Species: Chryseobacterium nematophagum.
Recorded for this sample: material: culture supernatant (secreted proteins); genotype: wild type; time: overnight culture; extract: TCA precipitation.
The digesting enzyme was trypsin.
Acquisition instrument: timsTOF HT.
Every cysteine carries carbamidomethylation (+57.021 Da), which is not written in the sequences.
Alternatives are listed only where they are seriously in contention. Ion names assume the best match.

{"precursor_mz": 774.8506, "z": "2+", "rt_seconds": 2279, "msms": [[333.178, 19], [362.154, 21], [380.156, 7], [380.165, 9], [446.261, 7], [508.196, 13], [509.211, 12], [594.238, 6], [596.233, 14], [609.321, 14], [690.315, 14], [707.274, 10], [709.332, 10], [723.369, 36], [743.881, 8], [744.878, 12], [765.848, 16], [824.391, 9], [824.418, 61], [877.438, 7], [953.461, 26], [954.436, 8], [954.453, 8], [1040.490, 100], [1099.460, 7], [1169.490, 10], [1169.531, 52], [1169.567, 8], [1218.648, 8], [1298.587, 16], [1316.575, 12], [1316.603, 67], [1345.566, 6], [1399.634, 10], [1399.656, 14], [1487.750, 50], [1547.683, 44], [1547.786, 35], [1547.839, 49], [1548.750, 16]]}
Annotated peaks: 333.18 (y3), 446.26 (y4), 609.32 (y5), 723.37 (y6), 824.42 (y7), 953.46 (y8), 1040.49 (y9), 1169.53 (y10), 1316.60 (y11), 709.33 (y12++), 380.17 (b3), 509.21 (b4), 596.23 (b5), 1298.59 (y11-H2O), 1399.63 (y12-H2O), 362.15 (b3-H2O), 707.27 (b6-H2O), 765.85 (precursor-H2O++)
Match: MTFESQ(+0.98)TNYLN(+0.98)AK 0.99
Theoretical neutral mass: 1547.6814 Da
Mass error: +3.4 ppm
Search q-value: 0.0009
Precursor neutral mass: 1547.687 Da
Order not shown by the fragments: N11-K13